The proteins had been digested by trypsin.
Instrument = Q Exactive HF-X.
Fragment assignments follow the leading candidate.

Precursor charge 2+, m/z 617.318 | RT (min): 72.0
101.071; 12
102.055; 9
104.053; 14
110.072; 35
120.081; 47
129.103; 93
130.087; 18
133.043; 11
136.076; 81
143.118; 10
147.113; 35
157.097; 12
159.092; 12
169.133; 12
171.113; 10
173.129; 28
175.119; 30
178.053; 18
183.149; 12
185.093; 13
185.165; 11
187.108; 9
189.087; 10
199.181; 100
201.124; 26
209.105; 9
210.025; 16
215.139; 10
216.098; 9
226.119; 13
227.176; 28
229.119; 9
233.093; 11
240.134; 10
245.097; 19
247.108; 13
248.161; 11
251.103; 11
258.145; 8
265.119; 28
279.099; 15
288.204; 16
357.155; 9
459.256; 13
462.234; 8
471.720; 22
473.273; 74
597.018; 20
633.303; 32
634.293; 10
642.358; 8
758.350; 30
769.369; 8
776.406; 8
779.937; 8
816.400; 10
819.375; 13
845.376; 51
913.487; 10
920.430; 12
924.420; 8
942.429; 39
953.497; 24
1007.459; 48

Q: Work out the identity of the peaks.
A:
  147.113 y1 +K
  248.161 y2 +T
  473.273 y4 +PQ
  633.303 y5 +C(cam)
  819.375 y6 +W
  920.430 y7 +T
  1007.459 y8 +S
  227.176 b2 +LI
  129.103 y1-H2O
  130.087 y1-NH3
  199.181 a2
  101.071 imm(Q)
  133.043 imm(C(cam))
  159.092 imm(W)

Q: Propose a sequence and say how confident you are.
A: LISTWC(cam)PQTK
How sure: very high

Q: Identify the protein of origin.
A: Phosphotransferase (DPMN_052032, A0A9D4HPI5, Dreissena polymorpha), residues 433 to 442; it is shared, with other genes numbering 1.

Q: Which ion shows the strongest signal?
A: What appears at m/z 199.181 is a2, namely the first 2 residues (LI), charge 1+, minus CO.

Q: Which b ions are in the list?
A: b2.

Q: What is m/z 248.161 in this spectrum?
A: At m/z 248.161 the ion is y2, which denotes the last 2 residues (TK), charge 1+.